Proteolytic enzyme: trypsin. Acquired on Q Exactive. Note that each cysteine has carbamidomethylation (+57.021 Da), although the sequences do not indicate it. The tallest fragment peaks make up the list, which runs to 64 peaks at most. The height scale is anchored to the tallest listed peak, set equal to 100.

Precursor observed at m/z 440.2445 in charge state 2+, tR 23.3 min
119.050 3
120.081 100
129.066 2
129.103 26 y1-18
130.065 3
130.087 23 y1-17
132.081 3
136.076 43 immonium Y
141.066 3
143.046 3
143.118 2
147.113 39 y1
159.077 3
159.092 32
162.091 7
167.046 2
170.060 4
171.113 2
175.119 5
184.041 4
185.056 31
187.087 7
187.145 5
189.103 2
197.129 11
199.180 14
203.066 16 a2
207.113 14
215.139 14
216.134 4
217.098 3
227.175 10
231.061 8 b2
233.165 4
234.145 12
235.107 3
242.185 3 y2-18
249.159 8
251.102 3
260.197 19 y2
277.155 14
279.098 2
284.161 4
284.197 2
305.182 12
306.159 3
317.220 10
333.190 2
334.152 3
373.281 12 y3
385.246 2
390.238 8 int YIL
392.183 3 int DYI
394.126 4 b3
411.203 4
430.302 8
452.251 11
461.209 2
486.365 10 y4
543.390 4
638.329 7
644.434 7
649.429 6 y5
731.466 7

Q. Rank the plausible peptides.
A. DDYILIK
Match confidence: strong, 95%

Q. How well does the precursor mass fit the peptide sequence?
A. The m/z calculates to 440.2447, so the error is -0.6 ppm.